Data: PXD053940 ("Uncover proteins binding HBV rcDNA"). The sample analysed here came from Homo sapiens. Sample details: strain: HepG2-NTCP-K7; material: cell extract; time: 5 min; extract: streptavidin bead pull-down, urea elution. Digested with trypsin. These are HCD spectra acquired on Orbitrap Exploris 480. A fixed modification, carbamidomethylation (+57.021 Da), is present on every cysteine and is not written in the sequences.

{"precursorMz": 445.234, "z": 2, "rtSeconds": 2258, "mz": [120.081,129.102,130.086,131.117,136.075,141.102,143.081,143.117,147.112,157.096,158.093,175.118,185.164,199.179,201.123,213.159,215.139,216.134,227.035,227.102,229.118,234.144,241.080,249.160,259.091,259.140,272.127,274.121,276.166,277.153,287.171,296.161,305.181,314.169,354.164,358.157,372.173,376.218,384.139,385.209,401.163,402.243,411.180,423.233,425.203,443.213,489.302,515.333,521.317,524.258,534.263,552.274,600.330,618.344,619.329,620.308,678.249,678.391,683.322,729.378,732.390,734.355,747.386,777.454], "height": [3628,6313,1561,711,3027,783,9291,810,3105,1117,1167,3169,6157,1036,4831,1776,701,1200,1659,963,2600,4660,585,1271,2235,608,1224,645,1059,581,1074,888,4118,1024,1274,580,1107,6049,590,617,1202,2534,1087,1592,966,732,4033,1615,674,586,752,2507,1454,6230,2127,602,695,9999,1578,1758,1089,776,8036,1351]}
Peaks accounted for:
mz,ion
143.08,b(1)
747.39,y(7)
129.10,y(1)-H2O
618.34,y(6)
376.22,y(4)
234.14,y(2)
305.18,y(3)
489.30,y(5)
147.11,y(1)
729.38,y(7)-H2O
130.09,y(1)-NH3
600.33,y(6)-H2O
354.16,int EEI-H2O
272.13,b(2)
401.16,b(3)
216.13,y(2)-H2O
372.17,int EEI
287.17,y(3)-H2O
314.17,int EIA
296.16,int EIA-H2O
443.21,int EEIA
385.21,int EIAA
Rank 1: (+43.01)-VEEIAASK (high)
PTMs: carbamylation on the N-terminus; Calculated mass: 888.4553 Da; Bonds covered: 7 of 7; Taxon: Homo sapiens; Observed mass: 888.453 Da